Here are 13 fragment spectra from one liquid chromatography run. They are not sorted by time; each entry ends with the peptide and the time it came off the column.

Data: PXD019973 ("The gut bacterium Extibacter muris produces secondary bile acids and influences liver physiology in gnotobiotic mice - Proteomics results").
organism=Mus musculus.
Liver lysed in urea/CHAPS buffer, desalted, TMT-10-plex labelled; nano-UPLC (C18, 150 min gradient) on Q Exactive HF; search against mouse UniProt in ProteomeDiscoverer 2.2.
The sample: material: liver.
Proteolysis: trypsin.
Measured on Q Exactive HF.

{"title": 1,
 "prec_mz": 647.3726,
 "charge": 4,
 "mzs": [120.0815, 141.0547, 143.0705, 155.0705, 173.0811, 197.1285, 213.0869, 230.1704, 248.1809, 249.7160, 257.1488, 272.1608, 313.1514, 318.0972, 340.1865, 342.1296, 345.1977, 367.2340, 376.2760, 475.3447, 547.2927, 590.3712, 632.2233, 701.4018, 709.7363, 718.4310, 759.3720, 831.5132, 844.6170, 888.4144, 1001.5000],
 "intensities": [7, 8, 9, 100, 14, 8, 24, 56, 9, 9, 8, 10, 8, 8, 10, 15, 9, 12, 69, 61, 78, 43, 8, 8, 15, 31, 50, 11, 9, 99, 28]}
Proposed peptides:
#1 (tmt)-DTTPDELLSAVLTAVLQDVK(tmt) (prob. 0.99)
Interpreted peaks: internal-PD (213.0869) | intact tag (230.1704) | internal-LSA (272.1608) | internal-PDE (342.1296) | b1 (345.1977) | y1 (376.2760) | y2 (475.3447) | b3 (547.2927) | y3 (590.3712) | y4-NH3 (701.4018) | y4 (718.4310) | b5 (759.3720) | y5 (831.5132) | b6 (888.4144) | b7 (1001.5000)
RT (min): 129.8

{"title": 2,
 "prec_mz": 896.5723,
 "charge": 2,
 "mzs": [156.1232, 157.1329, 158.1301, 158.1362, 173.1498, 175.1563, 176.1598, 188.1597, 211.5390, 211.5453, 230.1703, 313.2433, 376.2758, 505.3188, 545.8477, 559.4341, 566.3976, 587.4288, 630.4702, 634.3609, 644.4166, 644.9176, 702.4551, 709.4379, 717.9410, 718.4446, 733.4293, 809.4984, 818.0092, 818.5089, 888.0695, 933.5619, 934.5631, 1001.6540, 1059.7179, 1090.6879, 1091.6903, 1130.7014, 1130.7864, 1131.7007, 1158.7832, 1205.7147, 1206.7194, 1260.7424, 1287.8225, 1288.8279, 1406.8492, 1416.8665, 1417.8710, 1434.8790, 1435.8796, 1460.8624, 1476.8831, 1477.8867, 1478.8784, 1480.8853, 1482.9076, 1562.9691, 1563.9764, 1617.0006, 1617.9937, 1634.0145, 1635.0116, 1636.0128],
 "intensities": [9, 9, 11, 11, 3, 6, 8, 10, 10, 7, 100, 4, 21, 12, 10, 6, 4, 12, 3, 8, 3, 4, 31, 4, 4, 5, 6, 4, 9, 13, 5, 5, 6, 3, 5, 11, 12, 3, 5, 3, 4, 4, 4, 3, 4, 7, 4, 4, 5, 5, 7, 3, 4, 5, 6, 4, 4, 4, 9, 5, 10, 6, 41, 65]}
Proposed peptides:
#1 (tmt)-K(tmt)DK(tmt)VEEK(tmt) (prob. 0.99)
Interpreted peaks: intact tag (230.1703) | y1 (376.2758) | y2 (505.3188) | y5 2+ (545.8477) | a1 (559.4341) | b1 (587.4288) | y3 (634.3609) | b5 2+ (644.4166) | b5 2+ M+1 (644.9176) | b2 (702.4551) | y4 (733.4293) | b3 (1059.7179) | y5 (1090.6879) | y5 M+1 (1091.6903) | a4 (1130.7864) | b4 (1158.7832) | y6 (1205.7147) | y6 M+1 (1206.7194) | b5 (1287.8225) | b6 (1416.8665) | b6 M+1 (1417.8710)
RT (min): 36.7

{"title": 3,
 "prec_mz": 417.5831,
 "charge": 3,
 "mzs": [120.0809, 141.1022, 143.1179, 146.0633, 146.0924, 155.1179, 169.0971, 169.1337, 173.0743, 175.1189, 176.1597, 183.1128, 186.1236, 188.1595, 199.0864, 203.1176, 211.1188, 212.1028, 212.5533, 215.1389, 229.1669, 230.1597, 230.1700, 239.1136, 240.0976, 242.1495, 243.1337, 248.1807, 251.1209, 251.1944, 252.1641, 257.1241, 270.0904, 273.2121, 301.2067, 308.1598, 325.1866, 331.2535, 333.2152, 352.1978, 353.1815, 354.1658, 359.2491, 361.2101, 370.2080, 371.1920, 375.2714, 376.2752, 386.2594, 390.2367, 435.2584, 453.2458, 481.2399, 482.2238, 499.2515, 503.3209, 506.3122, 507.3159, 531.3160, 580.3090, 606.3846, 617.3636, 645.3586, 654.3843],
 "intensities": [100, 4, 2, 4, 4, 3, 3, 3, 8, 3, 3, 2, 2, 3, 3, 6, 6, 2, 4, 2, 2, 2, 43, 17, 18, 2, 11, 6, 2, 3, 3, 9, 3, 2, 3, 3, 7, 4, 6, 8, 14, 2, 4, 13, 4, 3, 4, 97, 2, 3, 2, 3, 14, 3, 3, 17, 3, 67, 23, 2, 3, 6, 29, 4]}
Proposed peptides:
#1 (tmt)-MGINVMK(tmt) (prob. 0.95)
Interpreted peaks: intact tag (230.1700) | a1 (333.2152) | y1-NH3 (359.2491) | b1 (361.2101) | y1 (376.2752) | a2 (390.2367) | a3 (503.3209) | y2 (507.3159) | b3 (531.3160) | y3 (606.3846) | a4 (617.3636) | b4 (645.3586)
RT (min): 64.8

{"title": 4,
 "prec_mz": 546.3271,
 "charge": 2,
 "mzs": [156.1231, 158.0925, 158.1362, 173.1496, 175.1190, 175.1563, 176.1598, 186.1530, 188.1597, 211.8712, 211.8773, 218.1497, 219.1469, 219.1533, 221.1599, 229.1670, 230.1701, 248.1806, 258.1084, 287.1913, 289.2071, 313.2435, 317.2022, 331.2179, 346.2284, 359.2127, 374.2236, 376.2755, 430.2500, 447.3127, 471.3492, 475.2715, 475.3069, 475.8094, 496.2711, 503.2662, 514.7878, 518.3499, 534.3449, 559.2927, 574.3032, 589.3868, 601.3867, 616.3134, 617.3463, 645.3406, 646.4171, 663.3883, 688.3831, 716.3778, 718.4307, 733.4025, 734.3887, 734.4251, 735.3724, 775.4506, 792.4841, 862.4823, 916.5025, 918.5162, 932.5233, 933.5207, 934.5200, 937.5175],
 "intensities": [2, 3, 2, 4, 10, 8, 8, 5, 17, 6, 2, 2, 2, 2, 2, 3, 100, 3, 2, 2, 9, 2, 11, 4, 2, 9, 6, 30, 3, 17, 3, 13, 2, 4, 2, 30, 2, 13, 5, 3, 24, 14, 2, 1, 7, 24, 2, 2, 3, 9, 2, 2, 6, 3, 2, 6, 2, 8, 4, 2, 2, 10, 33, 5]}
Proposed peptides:
#1 (tmt)-SGEAAAK(tmt) (prob. 0.99)
Interpreted peaks: intact tag (230.1701) | internal-GEA (258.1084) | a1 (289.2071) | b1 (317.2022) | a2 (346.2284) | b2 (374.2236) | y1 (376.2755) | y2 (447.3127) | a3 (475.2715) | b3 (503.2662) | y3 (518.3499) | b4 (574.3032) | y4 (589.3868) | a5 (617.3463) | b5 (645.3406) | a6 (688.3831) | b6 (716.3778) | y5 (718.4307) | y6 (775.4506)
RT (min): 24.1

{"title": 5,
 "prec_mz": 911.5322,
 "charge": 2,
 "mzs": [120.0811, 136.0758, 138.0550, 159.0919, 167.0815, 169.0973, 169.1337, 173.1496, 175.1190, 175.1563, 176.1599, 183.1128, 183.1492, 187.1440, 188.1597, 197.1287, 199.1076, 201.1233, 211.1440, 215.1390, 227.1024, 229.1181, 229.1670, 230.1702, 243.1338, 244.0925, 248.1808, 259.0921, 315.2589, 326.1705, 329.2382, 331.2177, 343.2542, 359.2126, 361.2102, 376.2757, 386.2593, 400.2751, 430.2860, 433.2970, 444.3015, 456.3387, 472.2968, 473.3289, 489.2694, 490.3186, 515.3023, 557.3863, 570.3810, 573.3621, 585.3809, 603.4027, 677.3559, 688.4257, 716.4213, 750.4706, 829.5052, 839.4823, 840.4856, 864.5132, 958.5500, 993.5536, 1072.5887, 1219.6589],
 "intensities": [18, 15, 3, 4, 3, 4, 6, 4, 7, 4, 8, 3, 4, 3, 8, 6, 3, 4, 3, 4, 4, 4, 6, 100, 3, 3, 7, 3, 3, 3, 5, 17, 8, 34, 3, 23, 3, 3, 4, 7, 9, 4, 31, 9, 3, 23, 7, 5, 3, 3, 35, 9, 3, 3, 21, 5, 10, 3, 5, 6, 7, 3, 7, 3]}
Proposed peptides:
#1 (tmt)-ELLMLENFIGGK(tmt) (prob. 0.99)
Interpreted peaks: imm F (120.0811) | internal-LE-CO (215.1390) | intact tag (230.1702) | internal-LE (243.1338) | internal-EN (244.0925) | a1 (331.2177) | b1 (359.2126) | y1 (376.2757) | y2 (433.2970) | a2 (444.3015) | b2 (472.2968) | y3 (490.3186) | a3 (557.3863) | b3 (585.3809) | y4 (603.4027) | a4 (688.4257) | b4 (716.4213) | y5 (750.4706) | b5 (829.5052) | y6 (864.5132) | b6 (958.5500) | y7 (993.5536) | b7 (1072.5887) | b8 (1219.6589)
RT (min): 109.6

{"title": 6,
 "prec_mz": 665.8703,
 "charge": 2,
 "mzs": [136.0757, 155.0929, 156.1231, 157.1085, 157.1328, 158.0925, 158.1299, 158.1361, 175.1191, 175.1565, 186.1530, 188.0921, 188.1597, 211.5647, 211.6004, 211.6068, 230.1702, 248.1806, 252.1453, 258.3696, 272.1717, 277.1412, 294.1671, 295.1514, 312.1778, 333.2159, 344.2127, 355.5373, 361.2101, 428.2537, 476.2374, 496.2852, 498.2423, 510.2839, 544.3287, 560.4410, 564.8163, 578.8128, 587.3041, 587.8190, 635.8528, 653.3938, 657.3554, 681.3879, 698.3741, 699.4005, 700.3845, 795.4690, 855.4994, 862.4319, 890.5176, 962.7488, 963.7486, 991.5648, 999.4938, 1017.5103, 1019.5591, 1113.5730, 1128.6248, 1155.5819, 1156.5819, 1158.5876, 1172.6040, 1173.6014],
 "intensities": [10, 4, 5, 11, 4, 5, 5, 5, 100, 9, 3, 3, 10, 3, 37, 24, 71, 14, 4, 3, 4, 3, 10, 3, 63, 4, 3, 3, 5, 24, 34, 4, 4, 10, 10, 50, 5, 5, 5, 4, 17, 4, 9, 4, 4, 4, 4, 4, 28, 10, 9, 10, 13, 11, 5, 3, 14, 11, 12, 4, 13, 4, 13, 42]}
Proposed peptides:
#1 (tmt)-MDK(tmt)GEHR (prob. 0.99)
Interpreted peaks: y1-H2O (157.1085) | y1-NH3 (158.0925) | y1 (175.1191) | intact tag (230.1702) | y2-H2O (294.1671) | y2-NH3 (295.1514) | y2 (312.1778) | a1 (333.2159) | b1 (361.2101) | y5 2+ (428.2537) | b2 (476.2374) | y4 (498.2423) | b5 2+ (510.2839) | internal-K(tmt)GE (544.3287) | b6 2+ (578.8128) | p-NH3 2+ (657.3554) | internal-K(tmt)GEH (681.3879) | y5 (855.4994) | b4 (890.5176) | a5 (991.5648) | b5 (1019.5591)
RT (min): 20.5

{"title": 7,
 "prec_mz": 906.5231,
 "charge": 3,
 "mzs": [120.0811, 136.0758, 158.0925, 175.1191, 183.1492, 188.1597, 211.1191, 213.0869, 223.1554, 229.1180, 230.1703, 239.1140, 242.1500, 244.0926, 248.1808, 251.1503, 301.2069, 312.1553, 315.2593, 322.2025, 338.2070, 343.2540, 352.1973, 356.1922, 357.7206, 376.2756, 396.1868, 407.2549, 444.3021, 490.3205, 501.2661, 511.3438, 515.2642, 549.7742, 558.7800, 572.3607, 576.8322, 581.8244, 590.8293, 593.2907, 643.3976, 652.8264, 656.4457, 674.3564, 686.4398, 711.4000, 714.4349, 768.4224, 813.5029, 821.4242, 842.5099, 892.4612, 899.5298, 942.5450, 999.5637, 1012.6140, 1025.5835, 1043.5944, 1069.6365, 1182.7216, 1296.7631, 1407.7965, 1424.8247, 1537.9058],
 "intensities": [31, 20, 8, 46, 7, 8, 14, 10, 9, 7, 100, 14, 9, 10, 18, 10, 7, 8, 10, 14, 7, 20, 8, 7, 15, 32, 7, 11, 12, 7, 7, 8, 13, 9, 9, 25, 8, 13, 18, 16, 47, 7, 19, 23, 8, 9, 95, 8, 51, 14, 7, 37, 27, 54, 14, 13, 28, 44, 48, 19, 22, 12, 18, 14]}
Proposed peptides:
#1 (tmt)-LTQAAVETHLQNLGLGGELLLAAR (prob. 0.99)
Interpreted peaks: y1-NH3 (158.0925) | y1 (175.1191) | internal-TH-CO (211.1191) | internal-HL-CO (223.1554) | internal-VE (229.1180) | intact tag (230.1703) | internal-TH (239.1140) | internal-LQ (242.1500) | internal-GGE (244.0926) | internal-HL (251.1503) | a1 (315.2593) | b1 (343.2540) | internal-THL (352.1973) | internal-LQN (356.1922) | b2 (444.3021) | b3 (572.3607) | b9-H2O 2+ (581.8244) | b9 2+ (590.8293) | b4 (643.3976) | y6 (656.4457) | a5 (686.4398) | b11 2+ (711.4000) | b5 (714.4349) | b12 2+ (768.4224) | b6 (813.5029) | y8 (842.5099) | y9 (899.5298) | b7 (942.5450) | y10 (1012.6140) | b8-H2O (1025.5835) | b8 (1043.5944) | y11 (1069.6365) | y12 (1182.7216) | y13 (1296.7631) | y14-NH3 (1407.7965) | y14 (1424.8247) | y15 (1537.9058)
RT (min): 100.2

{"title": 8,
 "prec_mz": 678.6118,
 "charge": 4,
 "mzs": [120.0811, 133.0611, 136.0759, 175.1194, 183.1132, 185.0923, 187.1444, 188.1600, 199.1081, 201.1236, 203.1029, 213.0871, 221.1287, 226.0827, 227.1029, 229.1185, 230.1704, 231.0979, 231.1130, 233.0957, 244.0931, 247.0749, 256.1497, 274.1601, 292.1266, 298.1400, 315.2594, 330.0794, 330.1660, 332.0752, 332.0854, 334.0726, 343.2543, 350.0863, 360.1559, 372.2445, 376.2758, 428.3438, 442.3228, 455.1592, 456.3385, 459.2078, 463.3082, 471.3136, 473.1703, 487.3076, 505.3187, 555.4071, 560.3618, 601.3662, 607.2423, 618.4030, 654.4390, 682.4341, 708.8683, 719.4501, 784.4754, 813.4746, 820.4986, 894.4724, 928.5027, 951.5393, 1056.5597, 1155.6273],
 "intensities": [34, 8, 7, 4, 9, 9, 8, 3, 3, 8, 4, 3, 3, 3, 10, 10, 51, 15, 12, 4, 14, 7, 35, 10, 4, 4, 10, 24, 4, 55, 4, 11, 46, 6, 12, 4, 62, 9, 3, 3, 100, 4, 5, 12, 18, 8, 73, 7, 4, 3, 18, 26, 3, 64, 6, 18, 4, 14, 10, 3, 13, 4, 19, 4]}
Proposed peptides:
#1 (tmt)-LIPEMDQVFTEVEMTTLEK(tmt) (prob. 0.99)
Interpreted peaks: imm F (120.0811) | internal-TT-H2O (185.0923) | internal-PE-CO (199.1081) | internal-EV-CO (201.1236) | internal-TT (203.1029) | internal-TE-H2O (213.0871) | internal-PE (227.1029) | internal-EV (229.1185) | intact tag (230.1704) | internal-TE (231.0979) | internal-MT (233.0957) | internal-DQ (244.0931) | internal-MD (247.0749) | a1 (315.2594) | internal-TEV (330.1660) | b1 (343.2543) | internal-VEM (360.1559) | y1 (376.2758) | a2 (428.3438) | b2 (456.3385) | internal-TEVE (459.2078) | internal-PEMD (473.1703) | y2-H2O (487.3076) | y2 (505.3187) | y3 (618.4030) | a4 (654.4390) | b4 (682.4341) | y4 (719.4501) | b5 (813.4746) | y5 (820.4986) | b6 (928.5027) | y6 (951.5393) | b7 (1056.5597) | b8 (1155.6273)
RT (min): 118.4

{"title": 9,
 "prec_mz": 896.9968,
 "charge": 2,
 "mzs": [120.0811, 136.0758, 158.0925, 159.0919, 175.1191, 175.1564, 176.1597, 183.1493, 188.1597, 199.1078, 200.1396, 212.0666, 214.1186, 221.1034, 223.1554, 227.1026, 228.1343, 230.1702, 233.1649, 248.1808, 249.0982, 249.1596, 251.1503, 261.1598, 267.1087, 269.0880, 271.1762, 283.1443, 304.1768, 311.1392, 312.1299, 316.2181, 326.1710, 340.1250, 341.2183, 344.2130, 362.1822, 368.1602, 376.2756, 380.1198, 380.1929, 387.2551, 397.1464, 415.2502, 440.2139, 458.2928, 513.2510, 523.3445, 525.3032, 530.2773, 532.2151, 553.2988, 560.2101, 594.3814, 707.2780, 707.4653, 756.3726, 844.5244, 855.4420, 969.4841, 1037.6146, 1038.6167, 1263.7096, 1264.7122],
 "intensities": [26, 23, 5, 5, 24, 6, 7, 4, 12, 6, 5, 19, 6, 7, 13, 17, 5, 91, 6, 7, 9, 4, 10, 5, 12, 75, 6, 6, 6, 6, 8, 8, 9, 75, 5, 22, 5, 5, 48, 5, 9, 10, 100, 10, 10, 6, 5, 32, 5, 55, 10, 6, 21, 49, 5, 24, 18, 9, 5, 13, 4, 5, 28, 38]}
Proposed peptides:
#1 (tmt)-NADPEVNLLFYLR (prob. 0.99)
Interpreted peaks: imm F (120.0811) | imm Y (136.0758) | y1-NH3 (158.0925) | y1 (175.1191) | intact tag (230.1702) | y2-NH3 (271.1762) | a1 (316.2181) | internal-PEV (326.1710) | internal-NLL (341.2183) | b1 (344.2130) | a2 (387.2551) | b2 (415.2502) | internal-PEVN (440.2139) | b3-NH3 (513.2510) | b3 (530.2773) | internal-PEVNL (553.2988) | b5 (756.3726) | b6 (855.4420) | b7 (969.4841) | y8 (1037.6146) | y8 M+1 (1038.6167) | y10 (1263.7096) | y10 M+1 (1264.7122)
RT (min): 101.8

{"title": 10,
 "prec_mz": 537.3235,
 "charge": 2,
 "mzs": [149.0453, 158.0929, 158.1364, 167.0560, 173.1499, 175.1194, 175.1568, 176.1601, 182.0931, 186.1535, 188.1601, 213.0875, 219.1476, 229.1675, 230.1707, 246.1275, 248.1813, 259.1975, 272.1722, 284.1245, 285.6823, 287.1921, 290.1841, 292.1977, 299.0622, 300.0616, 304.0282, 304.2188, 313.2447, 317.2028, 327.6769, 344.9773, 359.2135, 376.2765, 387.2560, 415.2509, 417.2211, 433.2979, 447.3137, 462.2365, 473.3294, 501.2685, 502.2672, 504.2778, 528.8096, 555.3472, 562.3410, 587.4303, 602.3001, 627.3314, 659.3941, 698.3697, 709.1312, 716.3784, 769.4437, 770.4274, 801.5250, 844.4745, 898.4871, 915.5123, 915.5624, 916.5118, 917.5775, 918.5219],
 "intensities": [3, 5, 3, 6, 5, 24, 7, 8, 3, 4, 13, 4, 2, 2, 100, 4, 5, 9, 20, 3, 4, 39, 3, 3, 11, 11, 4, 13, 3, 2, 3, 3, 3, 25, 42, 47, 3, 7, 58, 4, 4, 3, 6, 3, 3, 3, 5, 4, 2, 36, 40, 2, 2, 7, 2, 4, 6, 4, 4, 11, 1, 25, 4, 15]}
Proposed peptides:
#1 (tmt)-GAGPDAK(tmt) (prob. 0.99)
Interpreted peaks: internal-PD (213.0875) | intact tag (230.1707) | a1 (259.1975) | internal-PDA (284.1245) | b1 (287.1921) | y1 (376.2765) | a3 (387.2560) | b3 (415.2509) | y2 (447.3137) | p-NH3 2+ (528.8096) | y3 (562.3410) | b5 (627.3314) | y4 (659.3941) | b6 (698.3697) | y6-H2O (769.4437) | y6-NH3 (770.4274)
RT (min): 25.0

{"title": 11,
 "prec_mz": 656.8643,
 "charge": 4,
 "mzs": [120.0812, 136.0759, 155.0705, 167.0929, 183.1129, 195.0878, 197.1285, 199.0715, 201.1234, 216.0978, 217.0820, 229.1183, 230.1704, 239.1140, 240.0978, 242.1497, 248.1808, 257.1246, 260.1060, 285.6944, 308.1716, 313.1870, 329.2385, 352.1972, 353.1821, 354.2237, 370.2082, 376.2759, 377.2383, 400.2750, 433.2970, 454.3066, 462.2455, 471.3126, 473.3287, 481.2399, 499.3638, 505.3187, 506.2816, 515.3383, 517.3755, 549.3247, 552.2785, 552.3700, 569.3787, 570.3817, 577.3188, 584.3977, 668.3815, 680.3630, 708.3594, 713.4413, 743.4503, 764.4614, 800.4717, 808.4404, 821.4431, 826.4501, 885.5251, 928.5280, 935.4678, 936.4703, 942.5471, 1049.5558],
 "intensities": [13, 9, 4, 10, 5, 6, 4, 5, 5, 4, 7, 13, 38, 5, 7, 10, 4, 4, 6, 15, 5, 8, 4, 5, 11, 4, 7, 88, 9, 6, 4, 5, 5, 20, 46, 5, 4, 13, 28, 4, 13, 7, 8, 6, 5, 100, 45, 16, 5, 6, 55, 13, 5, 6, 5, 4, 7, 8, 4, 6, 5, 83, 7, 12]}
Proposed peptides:
#1 (tmt)-VAALESQISEVSELLGTYEK(tmt) (prob. 0.99)
Interpreted peaks: imm Y (136.0759) | intact tag (230.1704) | b1 (329.2385) | y1 (376.2759) | b2 (400.2750) | b3 (471.3126) | y2 (505.3187) | b4 (584.3977) | y3 (668.3815) | b5 (713.4413) | b6 (800.4717) | y5-H2O (808.4404) | y5 (826.4501) | b7 (928.5280)
RT (min): 114.4

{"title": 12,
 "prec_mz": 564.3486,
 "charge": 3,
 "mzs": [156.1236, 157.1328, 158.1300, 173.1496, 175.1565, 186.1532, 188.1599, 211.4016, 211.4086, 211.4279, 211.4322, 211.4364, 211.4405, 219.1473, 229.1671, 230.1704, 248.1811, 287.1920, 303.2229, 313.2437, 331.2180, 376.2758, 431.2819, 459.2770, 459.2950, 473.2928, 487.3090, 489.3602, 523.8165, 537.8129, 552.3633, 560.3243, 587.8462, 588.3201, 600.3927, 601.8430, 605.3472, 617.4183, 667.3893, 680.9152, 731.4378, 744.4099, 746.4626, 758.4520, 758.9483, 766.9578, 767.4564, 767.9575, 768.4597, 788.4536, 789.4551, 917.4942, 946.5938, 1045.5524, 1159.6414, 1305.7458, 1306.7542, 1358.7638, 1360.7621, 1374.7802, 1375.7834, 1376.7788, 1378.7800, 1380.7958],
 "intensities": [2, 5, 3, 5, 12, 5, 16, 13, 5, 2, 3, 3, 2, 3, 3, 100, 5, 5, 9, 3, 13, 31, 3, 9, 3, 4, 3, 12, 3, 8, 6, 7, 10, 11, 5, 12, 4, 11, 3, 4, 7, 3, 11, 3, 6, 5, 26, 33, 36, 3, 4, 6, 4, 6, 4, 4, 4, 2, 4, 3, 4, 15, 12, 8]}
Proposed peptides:
#1 (tmt)-TQEK(tmt)EQIK(tmt) (prob. 0.99)
Interpreted peaks: intact tag (230.1704) | a1 (303.2229) | b1 (331.2180) | y1 (376.2758) | a2 (431.2819) | b2 (459.2770) | b4 2+ (473.2928) | y2 (489.3602) | b5 2+ (537.8129) | y5 2+ (552.3633) | a3 (560.3243) | b3 (588.3201) | y3-NH3 (600.3927) | b6 2+ (601.8430) | y3 (617.4183) | y7 2+ (680.9152) | internal-QEK(tmt)E (744.4099) | y4 (746.4626)
RT (min): 36.6

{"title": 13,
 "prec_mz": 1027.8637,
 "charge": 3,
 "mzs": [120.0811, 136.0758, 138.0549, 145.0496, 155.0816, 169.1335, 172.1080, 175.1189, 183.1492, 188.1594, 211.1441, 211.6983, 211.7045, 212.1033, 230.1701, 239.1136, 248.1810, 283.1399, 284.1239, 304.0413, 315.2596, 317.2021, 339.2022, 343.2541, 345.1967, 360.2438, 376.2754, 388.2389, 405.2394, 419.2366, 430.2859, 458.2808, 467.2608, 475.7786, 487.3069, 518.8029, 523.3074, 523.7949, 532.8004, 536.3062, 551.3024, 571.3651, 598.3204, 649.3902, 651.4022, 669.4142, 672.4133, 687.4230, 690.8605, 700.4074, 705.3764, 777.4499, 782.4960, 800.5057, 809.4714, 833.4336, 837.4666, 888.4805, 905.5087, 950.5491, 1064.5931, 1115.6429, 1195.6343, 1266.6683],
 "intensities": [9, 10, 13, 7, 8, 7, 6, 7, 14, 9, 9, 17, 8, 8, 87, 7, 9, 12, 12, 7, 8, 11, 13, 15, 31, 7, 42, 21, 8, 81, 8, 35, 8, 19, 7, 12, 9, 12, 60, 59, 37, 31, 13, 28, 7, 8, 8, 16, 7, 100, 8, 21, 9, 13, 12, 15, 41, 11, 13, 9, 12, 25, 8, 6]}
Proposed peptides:
#1 (tmt)-DIIEHLNMAGGPADTSDPLQQIC(cam)K(tmt) (prob. 0.99)
Interpreted peaks: internal-GP (155.0816) | internal-PL-CO (183.1492) | internal-PL (211.1441) | internal-GGP (212.1033) | intact tag (230.1701) | internal-AGGP (283.1399) | internal-PAD (284.1239) | a1 (317.2021) | internal-PLQ (339.2022) | b1 (345.1967) | y1 (376.2754) | b5 2+ (419.2366) | a2 (430.2859) | b2 (458.2808) | internal-PLQQ (467.2608) | b6 2+ (475.7786) | b7-H2O 2+ (523.7949) | b7 2+ (532.8004) | y2 (536.3062) | b3 (571.3651) | b8 2+ (598.3204) | y3 (649.3902) | a4 (672.4133) | b11 2+ (690.8605) | b4 (700.4074) | y4 (777.4499) | a5 (809.4714) | b5 (837.4666) | y5-NH3 (888.4805) | y5 (905.5087) | b6 (950.5491) | b7 (1064.5931) | y7 (1115.6429) | b8 (1195.6343) | b9 (1266.6683)
RT (min): 89.3